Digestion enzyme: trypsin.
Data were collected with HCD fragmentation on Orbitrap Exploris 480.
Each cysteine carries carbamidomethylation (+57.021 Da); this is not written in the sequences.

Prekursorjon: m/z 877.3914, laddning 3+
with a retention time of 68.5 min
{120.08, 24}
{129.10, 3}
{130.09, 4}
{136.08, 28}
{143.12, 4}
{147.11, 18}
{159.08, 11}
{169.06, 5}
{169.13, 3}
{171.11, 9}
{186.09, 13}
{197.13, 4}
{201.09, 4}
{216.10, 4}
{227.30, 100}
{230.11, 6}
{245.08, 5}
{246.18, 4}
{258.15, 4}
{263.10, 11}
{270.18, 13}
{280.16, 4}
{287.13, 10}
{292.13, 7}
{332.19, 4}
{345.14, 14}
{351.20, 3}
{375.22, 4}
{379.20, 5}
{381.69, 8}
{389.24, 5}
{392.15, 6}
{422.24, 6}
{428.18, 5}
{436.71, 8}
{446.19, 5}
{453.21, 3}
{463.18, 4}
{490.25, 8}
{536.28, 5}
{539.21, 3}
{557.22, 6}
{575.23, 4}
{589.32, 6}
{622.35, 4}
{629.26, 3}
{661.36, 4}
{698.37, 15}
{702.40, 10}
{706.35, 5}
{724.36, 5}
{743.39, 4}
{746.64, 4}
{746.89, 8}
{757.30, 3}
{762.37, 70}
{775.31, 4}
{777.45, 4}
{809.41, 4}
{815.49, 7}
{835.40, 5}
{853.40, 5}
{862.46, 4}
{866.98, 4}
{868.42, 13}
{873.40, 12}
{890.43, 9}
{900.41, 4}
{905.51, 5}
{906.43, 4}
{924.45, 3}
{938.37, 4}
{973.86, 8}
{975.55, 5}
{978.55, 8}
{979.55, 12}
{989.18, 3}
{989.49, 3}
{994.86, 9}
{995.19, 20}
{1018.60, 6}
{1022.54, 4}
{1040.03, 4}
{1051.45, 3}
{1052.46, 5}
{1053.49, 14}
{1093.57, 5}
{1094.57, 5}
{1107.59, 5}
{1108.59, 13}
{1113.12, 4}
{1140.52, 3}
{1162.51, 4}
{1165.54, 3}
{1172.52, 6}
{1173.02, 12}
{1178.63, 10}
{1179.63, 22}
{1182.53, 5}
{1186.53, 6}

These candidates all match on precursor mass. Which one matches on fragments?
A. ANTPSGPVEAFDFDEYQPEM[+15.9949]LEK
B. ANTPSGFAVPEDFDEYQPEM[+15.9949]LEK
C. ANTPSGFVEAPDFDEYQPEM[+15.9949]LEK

Option A. b and y ions that find a matching peak: 15 for A, 12 for B and 12 for C.

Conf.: 0.98
Ions assigned: 120.08 = imm(F); 129.10 = y1-H2O; 130.09 = y1-NH3; 136.08 = imm(Y); 147.11 = y1; 169.06 = b2-NH3; 186.09 = b2; 258.15 = y2-H2O; 287.13 = b3; 381.69 = y6(2+); 389.24 = y3; 392.15 = internal FDE; 436.71 = y7-H2O(2+); 453.21 = b5-H2O; 463.18 = internal EAFD; 536.28 = y4; 698.37 = y6-CH4SO; 706.35 = b8-H2O; 724.36 = b8; 762.37 = y6; 835.40 = b9-H2O; 853.40 = b9; 873.40 = y7-NH3; 890.43 = y7; 906.43 = b10-H2O; 924.45 = b10; 989.49 = y8-CH4SO; 1053.49 = y8; 1140.52 = y20-CH4SO(2+); 1172.52 = y20(2+); 1173.02 = y20(2+)+i; 1182.53 = y9; 1186.53 = b12